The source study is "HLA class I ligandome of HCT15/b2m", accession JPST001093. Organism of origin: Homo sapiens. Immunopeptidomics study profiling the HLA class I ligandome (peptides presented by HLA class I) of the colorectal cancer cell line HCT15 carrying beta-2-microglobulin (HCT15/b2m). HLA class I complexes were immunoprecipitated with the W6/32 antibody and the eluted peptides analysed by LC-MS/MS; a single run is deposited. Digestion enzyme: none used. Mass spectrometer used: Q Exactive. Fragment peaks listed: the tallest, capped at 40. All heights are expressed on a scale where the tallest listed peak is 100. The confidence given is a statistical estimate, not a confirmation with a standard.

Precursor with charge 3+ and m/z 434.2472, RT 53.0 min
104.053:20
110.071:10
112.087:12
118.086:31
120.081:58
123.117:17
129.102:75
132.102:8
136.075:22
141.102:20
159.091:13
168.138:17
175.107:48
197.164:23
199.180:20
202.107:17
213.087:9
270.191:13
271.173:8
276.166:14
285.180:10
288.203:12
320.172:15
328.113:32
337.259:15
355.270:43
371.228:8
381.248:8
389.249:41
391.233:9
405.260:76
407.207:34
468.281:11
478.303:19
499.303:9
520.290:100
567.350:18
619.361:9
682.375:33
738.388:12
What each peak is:
- immonium M, 104.05
- immonium R-NH3, 112.09
- y1, 132.10
- y2-H2O, 270.19
- y2-NH3, 271.17
- y2, 288.20
- internal PDD, 328.11
- b3-H2O, 337.26
- b3, 355.27
- y3, 389.25
- y4, 520.29
- b5, 567.35
- y5, 619.36
- b6, 682.38
First choice: KLIPDDVMTRL (confidence 99%)
Elemental formula: C57H101N15O17S; Precursor error: -1.8 ppm; Backbone bonds with an ion: 7 of 10; Protein: GTP:AMP phosphotransferase AK3, mitochondrial (AK3, Q9UIJ7); Protein positions: 64-74; Taxon: Homo sapiens; Neutral mass: 1299.720 Da